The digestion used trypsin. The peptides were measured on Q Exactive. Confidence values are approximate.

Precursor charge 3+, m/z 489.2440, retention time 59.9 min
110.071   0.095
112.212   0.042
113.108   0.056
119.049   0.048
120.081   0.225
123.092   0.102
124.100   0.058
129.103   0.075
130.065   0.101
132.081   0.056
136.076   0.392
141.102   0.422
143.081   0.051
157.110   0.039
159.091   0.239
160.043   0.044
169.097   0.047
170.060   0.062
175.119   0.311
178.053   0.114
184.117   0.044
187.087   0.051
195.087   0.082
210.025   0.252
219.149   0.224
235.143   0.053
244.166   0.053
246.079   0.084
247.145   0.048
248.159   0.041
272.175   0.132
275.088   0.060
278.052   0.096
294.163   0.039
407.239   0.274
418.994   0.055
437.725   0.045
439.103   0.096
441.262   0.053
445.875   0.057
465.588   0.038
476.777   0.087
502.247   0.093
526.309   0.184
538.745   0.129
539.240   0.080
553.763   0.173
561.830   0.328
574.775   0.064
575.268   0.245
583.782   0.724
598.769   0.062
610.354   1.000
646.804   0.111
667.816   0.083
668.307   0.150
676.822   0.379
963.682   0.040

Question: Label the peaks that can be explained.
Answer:
Y immonium	136.076
y(1)-H2O	157.110
W immonium	159.091
y(1)	175.119
y(3)^2+	244.166
a(2)	272.175
y(6)^2+	437.725
y(7)^2+	502.247
y(8)-H2O^2+	574.775
y(8)-NH3^2+	575.268
y(8)^2+	583.782
y(9)-H2O^2+	667.816
y(9)-NH3^2+	668.307
y(9)^2+	676.822

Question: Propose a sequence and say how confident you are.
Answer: IWYEEEERRR
Estimated probability: 99%

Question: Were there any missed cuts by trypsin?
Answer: 2, C-terminal to R8 and R9.